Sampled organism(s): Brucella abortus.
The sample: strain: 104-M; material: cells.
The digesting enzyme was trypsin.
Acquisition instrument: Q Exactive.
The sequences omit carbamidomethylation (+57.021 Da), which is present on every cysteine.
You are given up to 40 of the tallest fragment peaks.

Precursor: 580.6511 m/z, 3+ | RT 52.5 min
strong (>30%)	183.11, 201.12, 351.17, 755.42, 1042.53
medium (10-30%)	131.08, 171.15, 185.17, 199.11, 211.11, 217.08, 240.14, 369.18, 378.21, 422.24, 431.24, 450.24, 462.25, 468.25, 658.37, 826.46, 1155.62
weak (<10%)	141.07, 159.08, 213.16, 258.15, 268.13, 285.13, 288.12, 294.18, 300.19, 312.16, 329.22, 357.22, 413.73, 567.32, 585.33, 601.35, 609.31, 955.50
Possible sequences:
1. EVGTVVISEAPGGLHFK | 0.99
Modifications: none; Formula: C79H126N20O24; Precursor error: +3.5 ppm; Matched intensity: 75%; Cleavages seen: 9 of 16; Organism: Brucella abortus; Measured neutral mass: 1738.931 Da; Stretches of unproven order: E1-V6, G13-L14, F16-K17
What each peak is: y_2 +FK (294.18), y_3 +H (431.24), y_5 +GL (601.35), y_6 +G (658.37), y_7 +P (755.42), y_7++ (378.21), y_8 +A (826.46), y_8++ (413.73), y_9 +E (955.50), y_10 +S (1042.53), y_11 +I (1155.62), b_6 (585.33), b_2-H2O (211.11), b_3-H2O (268.13), b_4-H2O (369.18), b_5-H2O (468.25), b_6-H2O (567.32), a_2 (201.12), a_3 (258.15), internal GT-CO (131.08), internal GT-H2O (141.07), internal GT (159.08), internal VI-CO (185.17), internal VI (213.16), internal SE (217.08), internal HF (285.13), internal SEA (288.12), internal TVV (300.19), internal VGTV (357.22), internal PGGLH (462.25)